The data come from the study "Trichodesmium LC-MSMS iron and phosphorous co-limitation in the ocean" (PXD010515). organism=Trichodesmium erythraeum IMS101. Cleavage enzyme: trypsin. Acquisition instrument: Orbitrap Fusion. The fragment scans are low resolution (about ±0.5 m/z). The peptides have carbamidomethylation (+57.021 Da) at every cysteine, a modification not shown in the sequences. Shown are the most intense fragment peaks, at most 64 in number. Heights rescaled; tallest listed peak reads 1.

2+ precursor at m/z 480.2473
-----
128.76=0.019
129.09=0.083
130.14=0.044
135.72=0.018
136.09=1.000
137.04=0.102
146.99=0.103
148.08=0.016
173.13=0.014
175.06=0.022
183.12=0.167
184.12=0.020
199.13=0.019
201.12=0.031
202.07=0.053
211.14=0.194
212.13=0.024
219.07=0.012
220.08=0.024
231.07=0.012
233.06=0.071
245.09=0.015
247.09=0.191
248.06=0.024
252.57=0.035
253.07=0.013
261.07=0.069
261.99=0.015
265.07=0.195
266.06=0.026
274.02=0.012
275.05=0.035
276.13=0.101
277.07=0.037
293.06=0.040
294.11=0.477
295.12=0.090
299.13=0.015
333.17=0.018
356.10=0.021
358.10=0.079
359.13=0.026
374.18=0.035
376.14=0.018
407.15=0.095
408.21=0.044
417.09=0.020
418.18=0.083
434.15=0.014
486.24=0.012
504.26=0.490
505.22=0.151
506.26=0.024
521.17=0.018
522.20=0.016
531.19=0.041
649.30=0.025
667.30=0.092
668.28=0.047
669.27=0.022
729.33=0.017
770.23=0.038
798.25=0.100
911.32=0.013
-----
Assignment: EYYPIFK
Probability: 99%
Mods: none; Precursor mass error: +0.0 ppm; Bonds covered: 5 of 6; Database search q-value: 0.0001; Measured neutral mass: 958.480 Da
Peaks accounted for: y1-H2O = 129.09; immonium Y = 136.09; y1 = 146.99; y4++ = 252.57; a2 = 265.07; b2-H2O = 275.05; y2-H2O = 276.13; b2 = 293.06; y2 = 294.11; y3 = 407.15; y4 = 504.26; y4 iso1 = 505.22; y5 = 667.30; y5 iso1 = 668.28